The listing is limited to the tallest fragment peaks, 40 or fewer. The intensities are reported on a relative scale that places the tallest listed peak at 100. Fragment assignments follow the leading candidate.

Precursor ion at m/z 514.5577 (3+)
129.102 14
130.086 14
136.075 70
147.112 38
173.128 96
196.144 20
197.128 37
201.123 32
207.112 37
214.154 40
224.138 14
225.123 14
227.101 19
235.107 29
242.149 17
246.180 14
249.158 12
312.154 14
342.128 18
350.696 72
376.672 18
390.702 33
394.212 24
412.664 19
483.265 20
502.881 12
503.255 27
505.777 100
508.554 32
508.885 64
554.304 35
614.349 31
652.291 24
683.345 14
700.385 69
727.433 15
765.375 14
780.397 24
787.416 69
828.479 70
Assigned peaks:
503.26 y5
312.15 b3-NH3
508.55 parent-H2O+++
508.89 parent-NH3+++
Peptide call: QSIWVGDTNPGSSR with a calcium ion in place of two protons (+37.947 Da) (unlocalised)
How sure: 40%
Alternative assignments: n/a

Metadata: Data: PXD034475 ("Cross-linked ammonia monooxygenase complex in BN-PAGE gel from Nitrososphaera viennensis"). The sample material stems from Nitrososphaera viennensis EN76. The sample: strain: EN76; material: membrane protein complex (ammonia monooxygenase band); treatment: DSSO cross-linking; medium: freshwater medium with ammonium chloride and pyruvate, continuous culture; extract: DDM membrane extract, BN-PAGE band 7. Protease: trypsin. The instrument in this experiment was Q Exactive HF; ions were fragmented by HCD.